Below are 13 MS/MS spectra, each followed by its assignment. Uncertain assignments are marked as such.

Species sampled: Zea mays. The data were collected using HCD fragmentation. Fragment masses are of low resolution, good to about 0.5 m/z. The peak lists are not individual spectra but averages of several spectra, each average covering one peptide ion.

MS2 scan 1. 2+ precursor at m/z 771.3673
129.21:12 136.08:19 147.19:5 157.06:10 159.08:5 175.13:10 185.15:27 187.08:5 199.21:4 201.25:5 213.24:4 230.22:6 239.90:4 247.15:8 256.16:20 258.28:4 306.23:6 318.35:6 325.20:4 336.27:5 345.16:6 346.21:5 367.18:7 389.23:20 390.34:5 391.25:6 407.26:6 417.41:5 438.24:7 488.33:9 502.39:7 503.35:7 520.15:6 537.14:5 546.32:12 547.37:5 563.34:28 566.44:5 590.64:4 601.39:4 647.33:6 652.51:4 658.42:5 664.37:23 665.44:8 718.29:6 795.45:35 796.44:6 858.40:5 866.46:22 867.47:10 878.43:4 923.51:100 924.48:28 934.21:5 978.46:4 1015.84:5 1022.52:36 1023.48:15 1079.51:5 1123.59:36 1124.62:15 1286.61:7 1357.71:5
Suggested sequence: IAAYTVGAMTPC(cam)MR, probability 99%
Theoretical neutral mass: 1540.7200 Da
Fragment annotation:
136.08 Imm-Y
157.06 a2 or y1-H2O
175.13 y1
185.15 b2
256.16 b3
306.23 y2
391.25 a4
502.39 b5-H2O
546.32 y4-NH3
547.37 y4-NH3 isotope
563.34 y4
601.39 b6-H2O
647.33 y5-NH3
658.42 b7-H2O
664.37 y5
665.44 y5 isotope
795.45 y6
796.44 y6 isotope
866.46 y7
867.47 y7 isotope
878.43 b9
923.51 y8
924.48 y8 isotope
1022.52 y9
1023.48 y9 isotope
1123.59 y10
1124.62 y10 isotope
1286.61 y11
1357.71 y12

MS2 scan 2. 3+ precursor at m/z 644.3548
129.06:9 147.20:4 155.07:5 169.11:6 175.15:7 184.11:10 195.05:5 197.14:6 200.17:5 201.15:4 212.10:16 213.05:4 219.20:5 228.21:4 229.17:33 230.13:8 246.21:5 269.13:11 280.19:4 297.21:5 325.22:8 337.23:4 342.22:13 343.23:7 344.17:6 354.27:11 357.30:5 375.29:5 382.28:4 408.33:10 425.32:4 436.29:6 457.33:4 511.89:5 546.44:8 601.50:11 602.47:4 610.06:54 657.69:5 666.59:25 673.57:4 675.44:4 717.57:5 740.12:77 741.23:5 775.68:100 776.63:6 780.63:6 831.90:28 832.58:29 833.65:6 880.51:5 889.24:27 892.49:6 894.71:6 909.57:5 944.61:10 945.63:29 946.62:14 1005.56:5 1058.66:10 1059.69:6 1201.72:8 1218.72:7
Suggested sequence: GPNLAFLPVLSFEGGTRR, probability 99%
Theoretical neutral mass: 1930.0425 Da
Fragment annotation:
155.07 b2
175.15 y1
269.13 b3
354.27 a4
382.28 b4
436.29 b5-NH3
610.06 y11++
666.59 y12++
675.44 y6
740.12 y13++
775.68 y14++
831.90 y15++
889.24 y16++
1201.72 y11-NH3
1218.72 y11

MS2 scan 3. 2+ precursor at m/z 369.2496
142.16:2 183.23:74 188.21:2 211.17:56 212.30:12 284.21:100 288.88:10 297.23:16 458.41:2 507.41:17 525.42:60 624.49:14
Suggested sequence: IVLPPAK, probability 90%
Theoretical neutral mass: 736.4847 Da
Fragment annotation:
297.23 y3-H2O
507.41 y5-H2O
525.42 y5
624.49 y6

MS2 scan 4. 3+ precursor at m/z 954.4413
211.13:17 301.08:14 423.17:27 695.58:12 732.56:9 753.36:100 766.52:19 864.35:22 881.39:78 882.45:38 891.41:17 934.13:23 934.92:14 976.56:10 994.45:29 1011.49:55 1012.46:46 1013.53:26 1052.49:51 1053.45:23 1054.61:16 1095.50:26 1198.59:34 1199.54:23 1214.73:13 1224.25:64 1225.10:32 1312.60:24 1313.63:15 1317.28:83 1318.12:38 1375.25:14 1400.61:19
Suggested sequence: INSVEEGIHHC(cam)NASNFGLQ(deam)GC(cam)IFTR, probability 60%; alternatively INSVEEGIHHC(cam)NASN(deam)FGLQGC(cam)IFTR, probability 40%
The peaks do not settle the modification site.
Organism: Zea mays
Fragment annotation under the best match:
211.13 b2-NH3
423.17 y3
695.58 b12++
753.36 y6
864.35 y7-H2O or y15-H2O++
934.13 b17++
1052.49 y9
1053.45 y9 isotope
1095.50 y19++
1199.54 y10
1224.25 y21++
1313.63 y11
1317.28 y23++
1400.61 y12

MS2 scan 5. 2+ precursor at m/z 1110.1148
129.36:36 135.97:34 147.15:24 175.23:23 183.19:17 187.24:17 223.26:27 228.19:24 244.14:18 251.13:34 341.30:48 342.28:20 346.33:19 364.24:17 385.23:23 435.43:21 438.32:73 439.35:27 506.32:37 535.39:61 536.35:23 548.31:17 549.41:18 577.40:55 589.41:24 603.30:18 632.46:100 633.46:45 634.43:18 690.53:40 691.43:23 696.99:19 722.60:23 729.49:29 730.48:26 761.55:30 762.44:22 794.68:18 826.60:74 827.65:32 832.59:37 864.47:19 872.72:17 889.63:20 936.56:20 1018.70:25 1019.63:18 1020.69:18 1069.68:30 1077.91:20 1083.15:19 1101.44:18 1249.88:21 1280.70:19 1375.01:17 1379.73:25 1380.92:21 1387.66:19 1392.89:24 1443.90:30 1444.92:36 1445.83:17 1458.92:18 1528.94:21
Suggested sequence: HLIAAALAAGEFN(deam)LPPPPPPPK, probability 99%
Theoretical neutral mass: 2218.2150 Da
Fragment annotation:
147.15 y1
223.26 a2
244.14 y2
251.13 b2
341.30 y3
346.33 b3-H2O
364.24 b3
435.43 b4
438.32 y4
439.35 y4 isotope
506.32 b5
535.39 y5
536.35 y5 isotope
549.41 a6
577.40 b6
632.46 y6
633.46 y6 isotope
690.53 b7
691.43 b7 isotope
729.49 y7
761.55 b8
794.68 b16++
826.60 y8
827.65 y8 isotope
832.59 b9
889.63 b10
1018.70 b11
1019.63 b11 isotope
1101.44 prec-H2O++
1280.70 b13
1387.66 y13
1458.92 y14

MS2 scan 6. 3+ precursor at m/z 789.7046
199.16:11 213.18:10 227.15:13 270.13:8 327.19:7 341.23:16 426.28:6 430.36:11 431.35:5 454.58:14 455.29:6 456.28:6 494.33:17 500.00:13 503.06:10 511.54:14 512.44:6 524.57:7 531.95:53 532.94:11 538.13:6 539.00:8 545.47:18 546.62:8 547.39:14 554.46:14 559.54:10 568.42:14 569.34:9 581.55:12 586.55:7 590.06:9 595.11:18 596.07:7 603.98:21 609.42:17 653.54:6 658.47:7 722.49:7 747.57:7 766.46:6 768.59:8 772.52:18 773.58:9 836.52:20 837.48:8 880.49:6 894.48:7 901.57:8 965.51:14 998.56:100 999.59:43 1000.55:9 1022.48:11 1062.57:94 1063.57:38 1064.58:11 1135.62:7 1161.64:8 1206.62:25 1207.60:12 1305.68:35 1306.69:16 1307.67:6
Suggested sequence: GGPDGSSAHQQLAVPENLDATM(ox)R, probability 99%
Theoretical neutral mass: 2366.0921 Da
Fragment annotation:
327.19 b4
494.33 y4
531.95 y9++
559.54 b12-H2O++
568.42 b12++
581.55 y10++
603.98 b13++
609.42 y5
653.54 b14++
722.49 y6
836.52 y7
837.48 y7 isotope
894.48 b10
965.51 y8
1022.48 b11
1062.57 y9
1063.57 y9 isotope
1135.62 b12
1161.64 y10
1206.62 b13
1207.60 b13 isotope
1305.68 b14
1306.69 b14 isotope

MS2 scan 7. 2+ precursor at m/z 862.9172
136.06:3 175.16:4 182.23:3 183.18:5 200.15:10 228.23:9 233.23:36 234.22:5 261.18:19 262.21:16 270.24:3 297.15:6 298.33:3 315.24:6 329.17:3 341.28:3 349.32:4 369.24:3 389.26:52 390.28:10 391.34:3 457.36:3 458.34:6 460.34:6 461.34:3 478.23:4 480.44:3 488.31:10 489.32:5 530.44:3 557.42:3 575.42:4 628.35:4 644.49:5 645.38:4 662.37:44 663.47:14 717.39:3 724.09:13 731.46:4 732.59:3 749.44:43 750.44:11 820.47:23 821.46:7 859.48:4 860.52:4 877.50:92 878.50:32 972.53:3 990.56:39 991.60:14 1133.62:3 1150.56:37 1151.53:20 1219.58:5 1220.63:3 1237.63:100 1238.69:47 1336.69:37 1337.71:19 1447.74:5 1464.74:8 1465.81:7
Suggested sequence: FIQVSC(cam)LGASPSSESR, probability 99%
Theoretical neutral mass: 1723.8199 Da
Fragment annotation:
175.16 y1
233.23 a2
261.18 b2
262.21 y2
389.26 b3
390.28 b3 isotope
478.23 y4
488.31 b4
557.42 b5-H2O
575.42 b5
644.49 y6-H2O
662.37 y6
663.47 y6 isotope
717.39 b6-H2O
724.09 y14-H2O++
731.46 y7-H2O
749.44 y7
750.44 y7 isotope
820.47 y8
821.46 y8 isotope
859.48 y9-H2O
860.52 y9-NH3
877.50 y9
878.50 y9 isotope
972.53 y10-H2O
990.56 y10
991.60 y10 isotope
1133.62 y11-NH3
1150.56 y11
1151.53 y11 isotope
1219.58 y12-H2O
1237.63 y12
1238.69 y12 isotope
1336.69 y13
1337.71 y13 isotope
1447.74 y14-NH3
1464.74 y14
1465.81 y14 isotope

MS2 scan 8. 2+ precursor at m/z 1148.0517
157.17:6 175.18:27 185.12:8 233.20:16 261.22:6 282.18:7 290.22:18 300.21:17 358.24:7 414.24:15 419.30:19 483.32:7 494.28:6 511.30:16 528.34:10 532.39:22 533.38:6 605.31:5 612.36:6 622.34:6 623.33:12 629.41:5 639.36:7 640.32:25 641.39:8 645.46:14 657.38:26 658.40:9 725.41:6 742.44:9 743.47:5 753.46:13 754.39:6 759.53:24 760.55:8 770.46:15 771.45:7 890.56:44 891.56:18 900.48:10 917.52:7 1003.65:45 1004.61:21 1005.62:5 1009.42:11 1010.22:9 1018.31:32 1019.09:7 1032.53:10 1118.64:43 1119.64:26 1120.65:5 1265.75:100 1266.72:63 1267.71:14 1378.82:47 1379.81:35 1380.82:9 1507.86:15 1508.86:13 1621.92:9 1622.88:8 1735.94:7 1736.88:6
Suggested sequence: FLPSDNNEIFDIMNLLEDR, probability 99%
Theoretical neutral mass: 2294.0889 Da
Fragment annotation:
157.17 y1-H2O
175.18 y1
233.20 a2
261.22 b2
290.22 y2
358.24 b3
419.30 y3
532.39 y4
533.38 y4 isotope
645.46 y5
657.38 b6-NH3
658.40 b6-NH3 isotope
742.44 y6-NH3
743.47 y6-NH3 isotope
759.53 y6
760.55 y6 isotope
770.46 b7-H2O
890.56 y7
891.56 y7 isotope
900.48 b8-NH3
917.52 b8
1003.65 y8
1004.61 y8 isotope
1018.31 y17++
1118.64 y9
1119.64 y9 isotope
1265.75 y10
1266.72 y10 isotope
1378.82 y11
1379.81 y11 isotope
1507.86 y12
1508.86 y12 isotope
1621.92 y13

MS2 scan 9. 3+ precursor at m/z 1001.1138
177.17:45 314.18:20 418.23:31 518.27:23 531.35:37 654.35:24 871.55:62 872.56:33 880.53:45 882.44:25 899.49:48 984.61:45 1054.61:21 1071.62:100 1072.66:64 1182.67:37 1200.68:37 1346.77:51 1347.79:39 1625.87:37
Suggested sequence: GFSGNMPNESNELDYFQSLENLSGHSK, probability 60%
Fragment annotation:
177.17 a2
871.55 y8
872.56 y8 isotope
984.61 y9
1054.61 y10-NH3
1071.62 y10
1072.66 y10 isotope
1182.67 y11-NH3
1346.77 y12
1347.79 y12 isotope

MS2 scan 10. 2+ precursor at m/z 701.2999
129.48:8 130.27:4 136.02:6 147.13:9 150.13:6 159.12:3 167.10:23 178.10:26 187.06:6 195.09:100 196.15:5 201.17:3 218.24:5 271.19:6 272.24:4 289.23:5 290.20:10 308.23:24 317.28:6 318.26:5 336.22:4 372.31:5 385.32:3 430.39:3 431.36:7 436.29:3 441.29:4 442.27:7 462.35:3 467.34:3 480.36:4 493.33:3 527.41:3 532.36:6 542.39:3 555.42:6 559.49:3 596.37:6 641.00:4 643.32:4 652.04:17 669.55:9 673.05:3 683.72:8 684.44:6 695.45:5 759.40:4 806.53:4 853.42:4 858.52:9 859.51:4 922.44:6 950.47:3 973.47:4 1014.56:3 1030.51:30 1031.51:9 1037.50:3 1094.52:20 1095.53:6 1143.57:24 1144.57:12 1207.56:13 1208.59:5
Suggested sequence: GHLGDYYC(cam)M(ox)AAK, probability 99%
Theoretical neutral mass: 1400.5853 Da
Fragment annotation:
136.02 Imm-Y
147.13 y1
167.10 a2
178.10 b2-NH3
195.09 b2
201.17 y2-NH3
218.24 y2
271.19 y3-H2O
289.23 y3
290.20 b3-H2O
308.23 b3
436.29 y4
462.35 b5-H2O
480.36 b5
596.37 y5
643.32 b6
759.40 y6
806.53 b7
922.44 y7
1037.50 y8
1094.52 y9
1207.56 y10
1208.59 y10 isotope

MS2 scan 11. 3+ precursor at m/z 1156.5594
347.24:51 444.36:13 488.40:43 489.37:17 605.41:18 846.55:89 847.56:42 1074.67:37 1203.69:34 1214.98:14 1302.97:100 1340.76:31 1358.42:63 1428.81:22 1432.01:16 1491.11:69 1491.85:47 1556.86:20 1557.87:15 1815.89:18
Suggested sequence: GIGFITFQSAESVDSIMQESHELDGTTVVVDR, probability 90%
Theoretical neutral mass: 3466.6562 Da
Fragment annotation:
347.24 a4
488.40 y4 or b5
846.55 y8
847.56 y8 isotope
1074.67 y10
1203.69 y11
1214.98 y22-H2O++ or y22-NH3++
1302.97 y24++
1340.76 y12
1432.01 y26-NH3++ or b27-H2O++
1491.11 y27++ or b28++
1556.86 y14
1557.87 y14 isotope
1815.89 y16

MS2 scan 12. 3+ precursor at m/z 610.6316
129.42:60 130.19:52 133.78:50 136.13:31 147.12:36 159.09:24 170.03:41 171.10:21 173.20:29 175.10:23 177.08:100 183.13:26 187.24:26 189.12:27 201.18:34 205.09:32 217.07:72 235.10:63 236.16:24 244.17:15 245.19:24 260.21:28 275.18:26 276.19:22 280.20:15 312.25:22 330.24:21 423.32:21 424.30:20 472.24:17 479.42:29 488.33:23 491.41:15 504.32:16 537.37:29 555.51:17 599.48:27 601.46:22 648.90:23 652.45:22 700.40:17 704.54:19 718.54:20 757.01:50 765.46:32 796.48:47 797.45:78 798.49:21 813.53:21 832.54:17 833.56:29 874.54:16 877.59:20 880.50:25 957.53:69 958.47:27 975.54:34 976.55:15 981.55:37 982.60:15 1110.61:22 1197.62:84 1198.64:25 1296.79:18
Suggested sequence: GFLSEVSETDLDFDKK, probability 99%
Theoretical neutral mass: 1828.8731 Da
Organism: Zea mays
Fragment annotation:
147.12 y1
177.08 a2
205.09 b2
275.18 y2
491.41 y8++
537.37 y4
599.48 y10++
648.90 y11++
652.45 y5
704.54 y12-H2O++
757.01 y13++
765.46 y6
813.53 y14++
833.56 b15-H2O++
880.50 y7
981.55 y8
982.60 y8 isotope
1110.61 y9
1197.62 y10
1198.64 y10 isotope
1296.79 y11

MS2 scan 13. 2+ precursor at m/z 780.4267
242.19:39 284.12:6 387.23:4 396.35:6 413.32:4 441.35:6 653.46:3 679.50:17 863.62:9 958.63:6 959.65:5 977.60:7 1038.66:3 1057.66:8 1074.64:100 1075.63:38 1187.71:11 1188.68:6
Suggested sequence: GLAMLPNAITSSLGSK, probability 90%
Theoretical neutral mass: 1558.8389 Da
Fragment annotation:
242.19 b3
387.23 y4-NH3
679.50 y7 or b7-H2O
863.62 y9
977.60 y10
1057.66 y11-NH3
1074.64 y11
1075.63 y11 isotope
1187.71 y12
1188.68 y12 isotope